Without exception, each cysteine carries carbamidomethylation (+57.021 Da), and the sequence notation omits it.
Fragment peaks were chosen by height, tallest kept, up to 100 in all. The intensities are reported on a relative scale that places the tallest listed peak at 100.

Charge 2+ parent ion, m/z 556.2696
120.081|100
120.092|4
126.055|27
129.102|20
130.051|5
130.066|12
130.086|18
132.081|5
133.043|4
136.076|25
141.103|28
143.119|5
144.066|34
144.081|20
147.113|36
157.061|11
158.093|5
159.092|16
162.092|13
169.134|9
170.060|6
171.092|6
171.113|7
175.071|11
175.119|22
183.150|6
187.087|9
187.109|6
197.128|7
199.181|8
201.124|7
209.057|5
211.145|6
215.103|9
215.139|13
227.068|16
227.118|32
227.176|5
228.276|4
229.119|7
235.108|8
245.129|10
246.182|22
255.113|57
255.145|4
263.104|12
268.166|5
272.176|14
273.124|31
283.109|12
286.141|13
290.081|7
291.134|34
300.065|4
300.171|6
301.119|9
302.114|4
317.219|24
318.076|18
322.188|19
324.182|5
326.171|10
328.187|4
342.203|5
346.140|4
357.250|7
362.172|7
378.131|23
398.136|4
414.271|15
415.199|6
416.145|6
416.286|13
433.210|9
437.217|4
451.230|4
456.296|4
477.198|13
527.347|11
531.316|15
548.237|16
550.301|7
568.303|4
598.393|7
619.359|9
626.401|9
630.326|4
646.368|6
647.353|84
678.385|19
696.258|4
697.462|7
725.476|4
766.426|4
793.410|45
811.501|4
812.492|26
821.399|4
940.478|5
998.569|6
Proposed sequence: (+42.01)-EFDFDVAVK (favoured)
Precursor neutral mass: 1110.525 Da
Explained peaks:
120.081,Imm-F
129.102,y1-H2O
130.086,y1-NH3
144.066,a1
147.113,y1
246.182,y2
286.141,int(DVA)
291.134,a2
301.119,b2-H2O
317.219,y3
362.172,int(FDV)
378.131,int(DFD)
416.145,b3-H2O
416.286,y4
433.210,int(FDVA)
477.198,int(DFDV)
531.316,y5
678.385,y6
696.258,b5
793.410,y7
940.478,y8

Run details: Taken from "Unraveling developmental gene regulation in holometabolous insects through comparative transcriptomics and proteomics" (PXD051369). The sample is from Bombyx mori. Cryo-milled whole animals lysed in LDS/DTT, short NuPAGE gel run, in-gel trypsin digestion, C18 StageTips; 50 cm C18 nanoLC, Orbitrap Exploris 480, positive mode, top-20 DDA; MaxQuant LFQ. Sample details: material: whole animal; time: egg, freshly laid (white); stage: egg. The digestion used trypsin. The fragmentation method was HCD, and the measurements were made on Orbitrap Exploris 480.